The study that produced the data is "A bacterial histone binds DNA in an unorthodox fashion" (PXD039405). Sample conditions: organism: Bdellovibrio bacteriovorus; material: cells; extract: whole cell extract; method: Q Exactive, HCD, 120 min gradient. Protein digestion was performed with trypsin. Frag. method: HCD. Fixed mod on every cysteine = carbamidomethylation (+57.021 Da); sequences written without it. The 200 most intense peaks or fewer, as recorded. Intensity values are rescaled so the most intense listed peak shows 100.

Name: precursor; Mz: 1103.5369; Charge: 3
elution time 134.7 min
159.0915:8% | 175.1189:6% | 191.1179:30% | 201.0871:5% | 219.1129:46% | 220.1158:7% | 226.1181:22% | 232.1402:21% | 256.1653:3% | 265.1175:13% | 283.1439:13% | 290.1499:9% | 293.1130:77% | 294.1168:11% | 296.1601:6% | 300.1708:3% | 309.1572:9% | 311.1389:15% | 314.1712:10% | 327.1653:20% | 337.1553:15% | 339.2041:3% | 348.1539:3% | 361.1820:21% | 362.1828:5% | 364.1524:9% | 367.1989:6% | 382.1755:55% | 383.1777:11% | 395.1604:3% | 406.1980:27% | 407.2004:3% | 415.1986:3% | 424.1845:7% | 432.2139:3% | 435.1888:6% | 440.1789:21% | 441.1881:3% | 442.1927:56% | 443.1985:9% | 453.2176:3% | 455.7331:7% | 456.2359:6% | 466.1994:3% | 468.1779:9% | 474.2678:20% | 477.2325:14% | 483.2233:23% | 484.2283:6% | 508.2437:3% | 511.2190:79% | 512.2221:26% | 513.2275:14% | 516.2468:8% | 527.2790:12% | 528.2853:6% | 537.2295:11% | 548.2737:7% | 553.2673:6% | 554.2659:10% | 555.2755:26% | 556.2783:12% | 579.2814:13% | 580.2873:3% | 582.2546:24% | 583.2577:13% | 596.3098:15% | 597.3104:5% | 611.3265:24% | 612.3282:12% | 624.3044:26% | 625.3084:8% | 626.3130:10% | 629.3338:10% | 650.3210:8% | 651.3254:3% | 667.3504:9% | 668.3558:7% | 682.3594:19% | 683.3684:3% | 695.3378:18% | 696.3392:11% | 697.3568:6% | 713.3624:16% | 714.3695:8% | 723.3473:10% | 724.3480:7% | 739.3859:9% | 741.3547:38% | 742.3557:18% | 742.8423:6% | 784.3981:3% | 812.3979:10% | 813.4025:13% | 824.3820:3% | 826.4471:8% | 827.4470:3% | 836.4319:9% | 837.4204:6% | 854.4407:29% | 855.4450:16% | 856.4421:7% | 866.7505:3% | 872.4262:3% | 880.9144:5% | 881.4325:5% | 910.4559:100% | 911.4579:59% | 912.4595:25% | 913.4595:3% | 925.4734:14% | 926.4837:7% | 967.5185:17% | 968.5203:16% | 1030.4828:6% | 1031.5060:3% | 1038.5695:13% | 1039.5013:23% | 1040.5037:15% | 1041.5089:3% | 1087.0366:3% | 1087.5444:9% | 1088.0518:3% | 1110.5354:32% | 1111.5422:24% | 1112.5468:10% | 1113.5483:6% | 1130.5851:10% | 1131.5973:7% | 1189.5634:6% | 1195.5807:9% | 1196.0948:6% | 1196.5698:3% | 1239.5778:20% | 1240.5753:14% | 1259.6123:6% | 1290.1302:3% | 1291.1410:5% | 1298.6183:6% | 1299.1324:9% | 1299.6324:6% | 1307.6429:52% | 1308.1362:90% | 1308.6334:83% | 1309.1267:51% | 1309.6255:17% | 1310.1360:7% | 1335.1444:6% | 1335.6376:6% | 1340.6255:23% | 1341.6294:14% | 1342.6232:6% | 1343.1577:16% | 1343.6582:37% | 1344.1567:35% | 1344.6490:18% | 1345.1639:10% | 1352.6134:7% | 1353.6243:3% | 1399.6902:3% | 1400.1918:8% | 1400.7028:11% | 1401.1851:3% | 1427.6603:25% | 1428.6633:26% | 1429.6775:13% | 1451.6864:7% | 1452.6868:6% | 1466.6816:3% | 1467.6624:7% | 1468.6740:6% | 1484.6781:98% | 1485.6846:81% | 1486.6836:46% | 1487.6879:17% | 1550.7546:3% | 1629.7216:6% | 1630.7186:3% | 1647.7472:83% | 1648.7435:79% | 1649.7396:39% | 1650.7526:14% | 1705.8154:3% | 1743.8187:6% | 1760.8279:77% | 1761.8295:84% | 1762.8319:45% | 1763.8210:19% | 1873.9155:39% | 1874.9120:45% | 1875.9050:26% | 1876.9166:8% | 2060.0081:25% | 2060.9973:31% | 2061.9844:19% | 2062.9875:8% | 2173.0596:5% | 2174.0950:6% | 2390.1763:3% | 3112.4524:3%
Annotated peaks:
y1: 175.1189
y2: 232.1402
y3: 361.1820
y4: 474.2678
y5: 611.3265
y6: 682.3594
y7: 813.4025
y8: 910.4559
y8²⁺: 455.7331
y9: 1039.5013
y10: 1110.5354
y11: 1239.5778
y12: 1340.6255
y13: 1427.6603
y14: 1484.6781
y14²⁺: 742.8423
y15: 1647.7472
y15²⁺: 824.3820
y16: 1760.8279
y16²⁺: 880.9144
y17: 1873.9155
y18: 2060.0081
y19: 2173.0596
y19²⁺: 1087.0366
y23²⁺: 1307.6429
y24²⁺: 1343.1577
y25²⁺: 1399.6902
b2: 219.1129
b3: 382.1755
b4: 511.2190
b5: 624.3044
b6: 695.3378
y14-H2O: 1466.6816
y14-NH3: 1467.6624
y15-H2O: 1629.7216
y16-NH3: 1743.8187
y23-H2O²⁺: 1298.6183
a2: 191.1179
a4: 483.2233
a5: 596.3098
internal EA: 201.0871
internal PQ: 226.1181
internal YE-CO: 265.1175
internal FY-CO: 283.1439
internal YE: 293.1130
internal EIA-H2O: 296.1601
internal LW: 300.1708
internal PQT-H2O: 309.1572
internal FY: 311.1389
internal EIA: 314.1712
internal PQT: 327.1653
internal YEI: 406.1980
internal DLW: 415.1986
internal FYE: 440.1789
internal PQTD: 442.1927
internal YEIA: 477.2325
internal TDLW: 516.2468
internal DLWI: 528.2853
internal FYEI: 553.2673
internal PQTDL: 555.2755
internal PQTDLW: 741.3547
W immonium: 159.0915
b2 13C: 220.1158
internal YE 13C: 294.1168
y3 13C: 362.1828
b3 13C: 383.1777
internal YEI 13C: 407.2004
internal PQTD 13C: 443.1985
y8²⁺ 13C: 456.2359
a4 13C: 484.2283
b4 13C: 512.2221
b4 13C2: 513.2275
internal PQTDL 13C: 556.2783
a5 13C: 597.3104
y5 13C: 612.3282
b5 13C: 625.3084
y6 13C: 683.3684
b6 13C: 696.3392
internal PQTDLW 13C: 742.3557
y8 13C: 911.4579
y8 13C2: 912.4595
y8 13C3: 913.4595
y9 13C: 1040.5037
y9 13C2: 1041.5089
y10 13C: 1111.5422
y10 13C2: 1112.5468
y10 13C3: 1113.5483
y11 13C: 1240.5753
y23²⁺ 13C: 1308.1362
y23²⁺ 13C2: 1308.6334
y23²⁺ 13C3: 1309.1267
y12 13C: 1341.6294
y12 13C2: 1342.6232
y24²⁺ 13C: 1343.6582
y24²⁺ 13C2: 1344.1567
y24²⁺ 13C3: 1344.6490
y25²⁺ 13C: 1400.1918
y25²⁺ 13C2: 1400.7028
y13 13C: 1428.6633
y13 13C2: 1429.6775
y14-NH3 13C: 1468.6740
y14 13C: 1485.6846
y14 13C2: 1486.6836
y14 13C3: 1487.6879
y15-H2O 13C: 1630.7186
y15 13C: 1648.7435
y15 13C2: 1649.7396
y15 13C3: 1650.7526
y16 13C: 1761.8295
y16 13C2: 1762.8319
y16 13C3: 1763.8210
y17 13C: 1874.9120
y17 13C2: 1875.9050
y17 13C3: 1876.9166
y18 13C: 2060.9973
y18 13C2: 2061.9844
y18 13C3: 2062.9875
ID: AFYEIAPQTDLWILYGSTEAEPMAHIEGR, probability 99%
Monoisotopic mass: 3307.5860 Da; Intensity explained: 81%; Cleavages seen: 24 of 28; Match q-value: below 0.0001; Species: Bdellovibrio bacteriovorus; Measured neutral mass: 3307.589 Da; Order taken from the database: A1-F2, P7-D10